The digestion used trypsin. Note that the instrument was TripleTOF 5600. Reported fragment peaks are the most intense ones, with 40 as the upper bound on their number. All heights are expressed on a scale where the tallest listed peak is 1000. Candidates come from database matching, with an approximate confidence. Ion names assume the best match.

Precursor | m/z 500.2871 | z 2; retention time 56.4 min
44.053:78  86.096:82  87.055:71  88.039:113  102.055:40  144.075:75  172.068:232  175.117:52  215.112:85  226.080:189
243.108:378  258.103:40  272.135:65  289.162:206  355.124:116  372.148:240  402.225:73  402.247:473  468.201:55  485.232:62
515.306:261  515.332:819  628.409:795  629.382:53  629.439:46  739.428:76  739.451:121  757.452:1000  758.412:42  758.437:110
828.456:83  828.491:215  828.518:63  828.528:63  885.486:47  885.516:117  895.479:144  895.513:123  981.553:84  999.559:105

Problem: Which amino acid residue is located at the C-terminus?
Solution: Arginine, written R.

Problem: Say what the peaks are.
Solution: 175.12 [y1] | 289.16 [y2] | 402.25 [y3] | 515.33 [y4] | 628.41 [y5] | 757.45 [y6] | 828.49 [y7] | 885.52 [y8] | 172.07 [b2] | 243.11 [b3] | 372.15 [b4] | 485.23 [b5] | 272.14 [y2-NH3] | 739.45 [y6-H2O] | 226.08 [b3-NH3] | 355.12 [b4-NH3] | 468.20 [b5-NH3] | 87.06 [a1] | 144.08 [a2] | 215.11 [a3] | 999.56 [p] | 258.10 [int GAE] | 86.10 [imm. L/I] | 102.06 [imm. E]

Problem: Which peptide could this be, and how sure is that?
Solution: NGAEILINR
Match probability: 99%

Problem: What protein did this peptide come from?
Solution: Alcohol dehydrogenase (Lreu_1496, A5VLL8, Limosilactobacillus reuteri), residues 207 to 215.

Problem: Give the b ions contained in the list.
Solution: b2, b3, b4 and b5.

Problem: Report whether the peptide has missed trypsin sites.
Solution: The peptide contains none.